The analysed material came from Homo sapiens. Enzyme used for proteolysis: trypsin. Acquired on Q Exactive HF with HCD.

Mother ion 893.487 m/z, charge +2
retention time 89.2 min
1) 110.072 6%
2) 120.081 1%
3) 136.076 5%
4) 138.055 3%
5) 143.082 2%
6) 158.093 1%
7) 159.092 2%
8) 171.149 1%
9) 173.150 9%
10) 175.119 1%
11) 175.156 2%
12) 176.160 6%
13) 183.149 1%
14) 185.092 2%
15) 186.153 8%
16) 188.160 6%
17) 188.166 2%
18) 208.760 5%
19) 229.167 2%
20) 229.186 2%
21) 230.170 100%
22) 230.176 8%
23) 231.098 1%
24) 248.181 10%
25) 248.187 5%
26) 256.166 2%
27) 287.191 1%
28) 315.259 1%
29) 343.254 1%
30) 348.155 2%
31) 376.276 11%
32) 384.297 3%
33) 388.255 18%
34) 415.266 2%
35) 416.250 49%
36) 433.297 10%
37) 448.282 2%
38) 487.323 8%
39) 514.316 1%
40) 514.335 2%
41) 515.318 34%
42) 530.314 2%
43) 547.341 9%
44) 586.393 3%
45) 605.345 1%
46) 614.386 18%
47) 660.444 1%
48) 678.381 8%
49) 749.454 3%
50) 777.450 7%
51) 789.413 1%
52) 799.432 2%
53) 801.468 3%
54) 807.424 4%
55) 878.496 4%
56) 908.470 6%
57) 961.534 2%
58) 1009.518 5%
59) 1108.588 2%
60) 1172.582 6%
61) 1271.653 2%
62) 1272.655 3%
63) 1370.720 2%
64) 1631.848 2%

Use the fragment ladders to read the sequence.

Neutral mass 1784.959 Da (precursor m/z 893.487, 2+).

y ladder as read from the C-terminus, with water plus a proton (19.018) as the base:
y1 376.276: +357.258 = K(+229.16)
y2 433.297: +57.021 = G
y3 547.341: +114.044 = N
y4 678.381: +131.040 = M
y5 807.424: +129.043 = E
y6 908.470: +101.046 = T
y7 1009.518: +101.048 = T
y8 1172.582: +163.064 = Y
y9 1271.653: +99.071 = V
y10 1370.720: +99.067 = V
From the last y ion to the intact peptide (MH+): 415.25 = W with the terminal +229.16

Reading the b ions from the N-terminus, with a proton (1.007) as the start:
b1 416.250: +415.243 = W with the terminal +229.16
b2 515.318: +99.068 = V
b3 614.386: +99.068 = V
b4 777.450: +163.064 = Y
b5 878.496: +101.046 = T
b7 1108.588: +230.092 = a gap, perhaps E + T, or M + V

[TMT6plex]-WVVYTTEMNGK[TMT6plex] matches; calculated mass 1784.954 Da.

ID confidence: 99%
Ion assignments: y1 376.28, y2 433.30, y3 547.34, y4 678.38, y5 807.42, y6 908.47, y7 1009.52, y8 1172.58, y9 1271.65, y10 1370.72, b1 416.25, b2 515.32, b3 614.39, b4 777.45, b5 878.50, b7 1108.59, y3-17 530.31, y5-18 789.41, b6-18 961.53, a1 388.26, a2 487.32, a3 586.39, a4 749.45, TE internal 231.10, imm Y 136.08, imm W 159.09, intact tag 230.17, y9 isotope 1272.66